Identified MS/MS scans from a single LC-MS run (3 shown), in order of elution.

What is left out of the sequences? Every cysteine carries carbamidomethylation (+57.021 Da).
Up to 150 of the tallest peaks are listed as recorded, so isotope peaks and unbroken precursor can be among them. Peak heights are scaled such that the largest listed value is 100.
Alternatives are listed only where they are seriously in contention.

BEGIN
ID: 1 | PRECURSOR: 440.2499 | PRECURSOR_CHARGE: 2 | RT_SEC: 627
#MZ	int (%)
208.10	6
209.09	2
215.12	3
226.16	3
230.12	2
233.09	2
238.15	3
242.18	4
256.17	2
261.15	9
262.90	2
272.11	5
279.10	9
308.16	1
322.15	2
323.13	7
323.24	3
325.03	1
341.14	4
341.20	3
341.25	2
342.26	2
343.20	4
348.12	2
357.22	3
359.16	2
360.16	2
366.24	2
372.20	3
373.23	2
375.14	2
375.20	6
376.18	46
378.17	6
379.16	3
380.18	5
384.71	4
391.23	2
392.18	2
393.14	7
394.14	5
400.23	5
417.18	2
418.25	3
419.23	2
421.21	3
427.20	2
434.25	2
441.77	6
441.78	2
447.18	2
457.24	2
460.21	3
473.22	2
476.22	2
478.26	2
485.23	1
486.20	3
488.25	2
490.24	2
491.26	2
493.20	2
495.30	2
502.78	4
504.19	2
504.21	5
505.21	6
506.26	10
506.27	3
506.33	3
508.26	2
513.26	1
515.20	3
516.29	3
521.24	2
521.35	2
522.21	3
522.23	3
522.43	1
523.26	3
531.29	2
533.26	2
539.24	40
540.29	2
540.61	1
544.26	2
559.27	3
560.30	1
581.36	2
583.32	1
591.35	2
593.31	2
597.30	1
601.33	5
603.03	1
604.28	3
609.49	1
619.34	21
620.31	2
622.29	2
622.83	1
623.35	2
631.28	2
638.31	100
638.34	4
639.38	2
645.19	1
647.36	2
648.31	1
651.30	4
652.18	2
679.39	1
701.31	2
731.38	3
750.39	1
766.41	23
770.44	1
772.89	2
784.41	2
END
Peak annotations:
b2	242.18
y2	261.15
int(YD)	279.10
b3-H2O	323.24
b3	341.25
y3-NH3	359.16
y6-NH3 2+	375.20
y3	376.18
int(VYD)	378.17
int(KVY)	391.23
int(KVYD)	506.26
y4-H2O	521.24
y4-NH3	522.21
y4	539.24
b5-H2O	601.33
b5	619.34
y5-H2O	620.31
y5	638.31
y6	766.41
Rank 1: LKVYDNK
Confidence in the match: almost certain, 99%
Precursor error: -1.0 ppm
Backbone bonds with an ion: 5 of 6
Source protein: Choloylglycine hydrolase family protein (BruAb1_1463, Q57C43)
Taxon: Brucella abortus
Neutral mass: 878.485 Da

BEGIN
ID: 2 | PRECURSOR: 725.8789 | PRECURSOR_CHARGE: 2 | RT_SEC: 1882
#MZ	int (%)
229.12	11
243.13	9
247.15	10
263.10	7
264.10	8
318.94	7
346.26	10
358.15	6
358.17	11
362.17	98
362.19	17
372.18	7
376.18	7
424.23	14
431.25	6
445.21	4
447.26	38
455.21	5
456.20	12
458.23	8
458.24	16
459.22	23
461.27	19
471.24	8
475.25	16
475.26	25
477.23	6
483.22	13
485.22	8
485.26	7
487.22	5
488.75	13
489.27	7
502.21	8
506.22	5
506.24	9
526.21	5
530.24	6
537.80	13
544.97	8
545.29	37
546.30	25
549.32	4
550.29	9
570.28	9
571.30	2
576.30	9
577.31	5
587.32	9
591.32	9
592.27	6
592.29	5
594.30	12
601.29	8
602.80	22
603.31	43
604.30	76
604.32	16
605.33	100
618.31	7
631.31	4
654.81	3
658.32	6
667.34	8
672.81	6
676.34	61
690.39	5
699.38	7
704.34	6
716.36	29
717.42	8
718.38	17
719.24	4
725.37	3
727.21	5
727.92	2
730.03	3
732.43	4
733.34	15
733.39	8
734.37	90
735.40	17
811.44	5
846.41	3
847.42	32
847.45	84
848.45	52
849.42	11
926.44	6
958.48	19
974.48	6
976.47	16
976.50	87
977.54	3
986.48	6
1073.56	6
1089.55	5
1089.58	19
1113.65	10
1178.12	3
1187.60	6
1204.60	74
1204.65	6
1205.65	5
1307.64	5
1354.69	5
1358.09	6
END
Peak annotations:
int(DL)	229.12
int(LE)	243.13
b2	247.15
int(FD)	263.10
b3	362.17
int(FDL)	376.18
y8 2+	424.23
y4	461.27
int(DLEL)	471.24
b4	475.25
int(LELE)	485.26
y9 2+	488.75
y10 2+	545.29
y6-H2O	587.32
y11-NH3 2+	594.30
y11 2+	602.80
b5	604.30
y6	605.33
y12-H2O 2+	667.34
y12 2+	676.34
b6-H2O	699.38
y7-H2O	716.36
y7	734.37
b7	846.41
y8	847.45
y8 13C	848.45
y9-H2O	958.48
y9	976.50
y10	1089.58
y11-NH3	1187.60
y11	1204.60
Rank 1: VFDLELEGSDKAK
Confidence in the match: almost certain, 99%
Precursor error: +5.6 ppm
Backbone bonds with an ion: 8 of 12
Source protein: Phosphoribosylformylglycinamidine synthase subunit PurS (purS, Q57DR4)
Taxon: Brucella abortus
Neutral mass: 1449.743 Da

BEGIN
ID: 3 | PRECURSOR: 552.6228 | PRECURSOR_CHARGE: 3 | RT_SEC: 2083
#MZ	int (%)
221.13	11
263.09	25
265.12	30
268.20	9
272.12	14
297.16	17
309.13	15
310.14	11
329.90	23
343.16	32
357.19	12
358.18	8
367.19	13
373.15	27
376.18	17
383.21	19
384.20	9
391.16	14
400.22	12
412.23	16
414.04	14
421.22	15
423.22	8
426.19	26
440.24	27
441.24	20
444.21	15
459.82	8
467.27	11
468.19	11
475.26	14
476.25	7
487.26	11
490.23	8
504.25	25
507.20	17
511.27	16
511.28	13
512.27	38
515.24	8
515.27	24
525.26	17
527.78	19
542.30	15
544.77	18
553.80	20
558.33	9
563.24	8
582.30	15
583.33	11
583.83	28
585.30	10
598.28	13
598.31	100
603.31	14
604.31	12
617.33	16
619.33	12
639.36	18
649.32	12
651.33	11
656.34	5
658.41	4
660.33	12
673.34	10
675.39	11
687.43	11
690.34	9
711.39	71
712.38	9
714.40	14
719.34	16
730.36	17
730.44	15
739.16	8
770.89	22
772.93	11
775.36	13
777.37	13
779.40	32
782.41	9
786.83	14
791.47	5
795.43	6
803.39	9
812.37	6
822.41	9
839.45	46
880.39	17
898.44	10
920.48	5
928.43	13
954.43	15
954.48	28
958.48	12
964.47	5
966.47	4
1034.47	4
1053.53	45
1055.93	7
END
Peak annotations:
int(VDG)	272.12
b3	343.16
int(DFI)	376.18
y3	383.21
int(QDF)	391.16
y4	440.24
int(DFIV)	475.26
b4	490.23
int(QDFI)	504.25
y5	511.28
y12 2+	583.83
b5-H2O	585.30
y6	598.31
b5	603.31
y7	711.39
y8	782.41
y9-NH3	822.41
y9	839.45
b9-NH3	928.43
y10	954.48
y11	1053.53
Rank 1: VQDFIVDGALSAGHAR
Confidence in the match: almost certain, 99%
Precursor error: +2.3 ppm
Backbone bonds with an ion: 11 of 15
Source protein: ParB, chromosome partitioning protein ParB (parB, Q57AK0)
Taxon: Brucella abortus
Neutral mass: 1654.847 Da

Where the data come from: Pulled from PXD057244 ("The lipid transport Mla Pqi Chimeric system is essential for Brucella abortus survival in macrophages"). Source species: Brucella abortus. The study characterises Mpc, a lipid transport complex with homology to the Mla and Pqi systems, in Brucella abortus, looking at its roles in envelope stress tolerance, macrophage survival and outer membrane vesicle lipid composition. This proteomics dataset is a Strep-tag pull-down of MpcA from a strain carrying chromosomal MpcA-StrepTag, used to identify its interaction partners. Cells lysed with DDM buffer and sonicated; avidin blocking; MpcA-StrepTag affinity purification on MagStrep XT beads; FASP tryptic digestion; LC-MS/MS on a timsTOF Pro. Sample conditions: material: cell lysate; extract: Strep-tag affinity pull-down of MpcA (MagStrep XT beads). Protein cleavage by trypsin. Instrument of acquisition: timsTOF Pro.